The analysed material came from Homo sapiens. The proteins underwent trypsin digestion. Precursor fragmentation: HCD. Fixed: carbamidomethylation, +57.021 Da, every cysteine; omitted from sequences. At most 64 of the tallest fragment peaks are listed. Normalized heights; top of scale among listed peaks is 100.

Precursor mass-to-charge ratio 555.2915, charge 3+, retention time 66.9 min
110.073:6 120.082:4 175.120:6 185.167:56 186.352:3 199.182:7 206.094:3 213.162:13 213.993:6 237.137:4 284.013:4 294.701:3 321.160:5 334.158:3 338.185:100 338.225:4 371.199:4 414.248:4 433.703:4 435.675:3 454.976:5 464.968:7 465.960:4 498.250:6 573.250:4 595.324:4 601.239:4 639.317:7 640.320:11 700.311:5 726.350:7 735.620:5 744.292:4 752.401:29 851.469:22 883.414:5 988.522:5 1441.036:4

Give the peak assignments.
110.07: imm H | 120.08: imm F | 175.12: y1 | 185.17: a2 | 213.16: b2 | 237.14: internal HV | 321.16: y2-NH3 | 338.19: y2 | 639.32: y5 | 726.35: y13++ | 752.40: y6 | 851.47: y7 | 988.52: y8

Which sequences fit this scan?
VLSDGGFHVLSVDYR, probability 99%

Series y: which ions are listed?
y1, y2, y5, y6, y7, y8 and y13.

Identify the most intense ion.
The peak at m/z 338.185 comes from y2, that is, the last 2 residues (YR), charge 1+.